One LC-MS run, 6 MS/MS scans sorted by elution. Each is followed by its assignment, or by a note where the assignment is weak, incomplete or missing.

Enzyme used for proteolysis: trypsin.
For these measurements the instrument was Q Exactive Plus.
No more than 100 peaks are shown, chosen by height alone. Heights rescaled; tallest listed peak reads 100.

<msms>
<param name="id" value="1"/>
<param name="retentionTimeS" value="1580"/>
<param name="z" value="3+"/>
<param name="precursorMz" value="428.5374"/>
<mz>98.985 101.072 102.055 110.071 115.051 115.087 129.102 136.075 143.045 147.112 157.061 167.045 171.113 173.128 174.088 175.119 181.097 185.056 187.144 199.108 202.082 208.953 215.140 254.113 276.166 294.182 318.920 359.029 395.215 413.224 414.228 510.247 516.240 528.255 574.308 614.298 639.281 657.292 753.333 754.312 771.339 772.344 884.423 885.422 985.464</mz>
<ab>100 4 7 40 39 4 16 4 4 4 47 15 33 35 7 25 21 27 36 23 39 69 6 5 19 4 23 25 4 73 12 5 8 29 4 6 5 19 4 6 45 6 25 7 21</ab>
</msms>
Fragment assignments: Imm-E (102.055), Imm-H (110.071), internal PT-CO (171.113), a2 (174.088), y1 (175.119), internal PT-H2O (181.097), b2-NH3 (185.056), internal TL-CO (187.144), internal PT (199.108), b2 (202.082), internal TL (215.140), y2 (276.166), y3-H2O (395.215), y3 (413.224), y3 M+1 (414.228), y4-H2O (510.247), y4 (528.255), y5-H2O (639.281), y5 (657.292), y6-H2O (753.333), y6-NH3 (754.312), y6 (771.339), y6 M+1 (772.344), y7 (884.423), y7 M+1 (885.422), y8 (985.464)
Sequence: SNPTLNEDHTR, 75%

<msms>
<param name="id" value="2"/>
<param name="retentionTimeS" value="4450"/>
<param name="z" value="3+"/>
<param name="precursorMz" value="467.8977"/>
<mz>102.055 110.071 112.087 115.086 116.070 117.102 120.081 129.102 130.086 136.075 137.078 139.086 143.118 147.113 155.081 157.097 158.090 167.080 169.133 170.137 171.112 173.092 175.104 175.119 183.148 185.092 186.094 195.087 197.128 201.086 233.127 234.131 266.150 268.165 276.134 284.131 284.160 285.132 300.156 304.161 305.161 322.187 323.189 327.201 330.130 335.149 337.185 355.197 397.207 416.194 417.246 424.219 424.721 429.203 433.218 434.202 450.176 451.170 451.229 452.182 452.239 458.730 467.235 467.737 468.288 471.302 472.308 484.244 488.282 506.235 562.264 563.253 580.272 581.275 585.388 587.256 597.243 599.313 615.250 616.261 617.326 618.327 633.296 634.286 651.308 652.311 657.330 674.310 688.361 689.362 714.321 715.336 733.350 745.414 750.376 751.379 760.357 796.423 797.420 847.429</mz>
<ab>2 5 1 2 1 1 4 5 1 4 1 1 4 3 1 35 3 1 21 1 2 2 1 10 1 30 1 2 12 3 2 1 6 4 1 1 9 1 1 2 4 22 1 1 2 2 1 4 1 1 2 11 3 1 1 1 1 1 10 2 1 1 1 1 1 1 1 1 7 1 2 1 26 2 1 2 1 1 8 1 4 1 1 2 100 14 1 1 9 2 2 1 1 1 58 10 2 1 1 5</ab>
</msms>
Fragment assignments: Imm-E (102.055), Imm-H (110.071), Imm-R-NH3 (112.087), Imm-Y (136.075), Imm-Y M+1 (137.078), y1-NH3 (158.090), y1 (175.119), b2 (195.087), y5-H2O++ (300.156), y2 (304.161), y3 (417.246), b5 (452.182), y4 (488.282), a6 (587.256), b6-H2O (597.243), y5-H2O (599.313), b6 (615.250), y5 (617.326), y5 M+1 (618.327), y6 (688.361), y6 M+1 (689.362), b7 (714.321)
Sequence: GHGAEYVAEALER, 90%

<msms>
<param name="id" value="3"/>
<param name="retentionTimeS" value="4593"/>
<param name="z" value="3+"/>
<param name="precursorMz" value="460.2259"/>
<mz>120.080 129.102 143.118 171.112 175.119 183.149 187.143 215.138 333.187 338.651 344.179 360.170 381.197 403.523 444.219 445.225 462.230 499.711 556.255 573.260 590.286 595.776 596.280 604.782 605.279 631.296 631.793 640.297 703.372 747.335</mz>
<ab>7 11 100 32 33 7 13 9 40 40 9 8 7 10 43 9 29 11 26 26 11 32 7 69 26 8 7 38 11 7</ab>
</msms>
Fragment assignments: a2 (143.118), b2 (171.112), y1 (175.119), y3 (333.187), y11+++ (403.523), y4-H2O (444.219), y4-H2O M+1 (445.225), y4 (462.230), y9++ (499.711), y10++ (556.255), y5-NH3 (573.260), y5 (590.286), y11-H2O++ (595.776), y11-H2O++ M+1 (596.280), y11++ (604.782), y11++ M+1 (605.279), y12-H2O++ (631.296), y12-H2O++ M+1 (631.793), y12++ (640.297), y6 (703.372)
Sequence: VAPLGAELQESAR plus a calcium ion in place of two protons (+37.947 Da), site not determined, 90%

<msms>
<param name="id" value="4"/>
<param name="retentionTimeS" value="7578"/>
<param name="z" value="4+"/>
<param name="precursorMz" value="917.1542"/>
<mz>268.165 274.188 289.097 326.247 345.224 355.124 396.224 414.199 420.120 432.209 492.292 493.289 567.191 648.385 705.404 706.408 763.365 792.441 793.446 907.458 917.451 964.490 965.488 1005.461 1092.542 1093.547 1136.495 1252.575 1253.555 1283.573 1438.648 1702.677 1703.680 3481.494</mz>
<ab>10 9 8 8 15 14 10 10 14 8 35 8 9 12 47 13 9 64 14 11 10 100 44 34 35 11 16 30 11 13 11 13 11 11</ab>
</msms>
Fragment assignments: internal PAV (268.165), y2 (274.188), internal C(cam)Q (289.097), y3 (345.224), internal PAVQ (396.224), b4-H2O (414.199), internal C(cam)SGD (420.120), b4 (432.209), y4 (492.292), y6 (648.385), y7 (705.404), y7 M+1 (706.408), b7 (763.365), y8 (792.441), y8 M+1 (793.446), y9 (907.458), y10 (964.490), y10 M+1 (965.488), b9 (1005.461), y11 (1092.542), y11 M+1 (1093.547), b10 (1136.495), y12 (1252.575), b11 (1283.573), y14 (1438.648), b15 (1702.677), b15 M+1 (1703.680)
Sequence: KDTSPFSQNMFC(cam)SGDPAVQQDAC(cam)QGDSGGVFAVR with an M+2 precursor, 98%

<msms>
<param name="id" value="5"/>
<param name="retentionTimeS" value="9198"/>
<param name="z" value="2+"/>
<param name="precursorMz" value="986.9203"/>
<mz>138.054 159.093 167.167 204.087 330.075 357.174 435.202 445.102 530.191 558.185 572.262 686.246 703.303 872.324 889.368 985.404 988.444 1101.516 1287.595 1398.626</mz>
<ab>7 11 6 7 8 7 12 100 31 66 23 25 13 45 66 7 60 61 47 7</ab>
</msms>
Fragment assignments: Imm-W (159.093), b3 (330.075), internal DLQ (357.174), y3 (435.202), b4 (445.102), a5 (530.191), b5 (558.185), y4 (572.262), b6 (686.246), y5 (703.303), b7 (872.324), y7 (889.368), y9 (1101.516), y10 (1287.595), y11-NH3 (1398.626)
Sequence: C(pyrocam)GEDLQWLVGEMHC(cam)QK, 70%

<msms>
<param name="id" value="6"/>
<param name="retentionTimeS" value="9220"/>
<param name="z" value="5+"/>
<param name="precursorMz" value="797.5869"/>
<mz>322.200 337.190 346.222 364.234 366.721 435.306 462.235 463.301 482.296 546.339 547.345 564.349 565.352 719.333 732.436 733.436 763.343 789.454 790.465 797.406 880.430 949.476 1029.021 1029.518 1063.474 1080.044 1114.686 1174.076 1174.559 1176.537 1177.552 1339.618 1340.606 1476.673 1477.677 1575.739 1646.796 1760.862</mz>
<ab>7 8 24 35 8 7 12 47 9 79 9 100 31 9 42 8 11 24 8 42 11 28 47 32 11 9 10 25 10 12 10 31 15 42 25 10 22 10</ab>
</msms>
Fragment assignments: b6-H2O++ (322.200), b3-H2O (346.222), b3 (364.234), b7++ (366.721), a4 (435.306), y3 (462.235), b4 (463.301), internal PTVIA (482.296), b5-H2O (546.339), b5-H2O M+1 (547.345), b5 (564.349), b5 M+1 (565.352), y5 (719.333), b7 (732.436), b7 M+1 (733.436), b14++ (763.343), b8 (789.454), y14++ (880.430), b9 (949.476), y17++ (1029.021), y17++ M+1 (1029.518), y8 (1063.474), y31+++ (1174.559), y9 (1176.537), y10 (1339.618), y11 (1476.673), y11 M+1 (1477.677), y12 (1575.739), y13 (1646.796)
Sequence: HLIVTPAGC(cam)GEQN(deam)M(ox)IGMTPTVIAVHYLDQTEQWEK, 40%; HLIVTPAGC(cam)GEQNM(ox)IGMTPTVIAVHYLDQTEQWEK with an M+1 precursor, 20%; HLIVTPAGC(cam)GEQNMIGM(ox)TPTVIAVHYLDQTEQWEK with an M+1 precursor, 20%; HLIVTPAGC(cam)GEQ(deam)NM(ox)IGMTPTVIAVHYLDQTEQWEK, 10%